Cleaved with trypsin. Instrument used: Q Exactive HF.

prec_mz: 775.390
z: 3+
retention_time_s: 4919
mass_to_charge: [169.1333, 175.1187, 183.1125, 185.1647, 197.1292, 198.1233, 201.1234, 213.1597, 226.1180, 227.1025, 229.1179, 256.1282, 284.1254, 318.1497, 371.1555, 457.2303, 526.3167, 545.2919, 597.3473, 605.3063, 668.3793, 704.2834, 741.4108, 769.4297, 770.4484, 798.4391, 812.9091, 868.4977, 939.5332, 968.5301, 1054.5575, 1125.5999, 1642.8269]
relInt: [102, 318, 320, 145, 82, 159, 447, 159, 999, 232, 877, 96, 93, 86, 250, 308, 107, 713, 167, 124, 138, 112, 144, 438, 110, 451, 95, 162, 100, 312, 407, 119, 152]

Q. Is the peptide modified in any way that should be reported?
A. No, none.

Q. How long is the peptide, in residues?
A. 22 residues long.

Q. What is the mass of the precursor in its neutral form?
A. It is 2323.148 Da, since (m/z − 1.00728) × 3 gives that value.

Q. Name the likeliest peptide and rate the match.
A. IDLDPQPGTDFADAVTAAHTLR (prob. 0.99)

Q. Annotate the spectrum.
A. 175.1187 = y1; 526.3167 = y4; 597.3473 = y5; 668.3793 = y6; 769.4297 = y7; 868.4977 = y8; 939.5332 = y9; 1054.5575 = y10; 1125.5999 = y11; 1642.8269 = y16; 229.1179 = b2; 457.2303 = b4; 812.9091 = y16-H2O++; 201.1234 = a2; 198.1233 = internal-PQ-CO; 226.1180 = internal-PQ; 256.1282 = internal-PGT; 371.1555 = internal-PGTD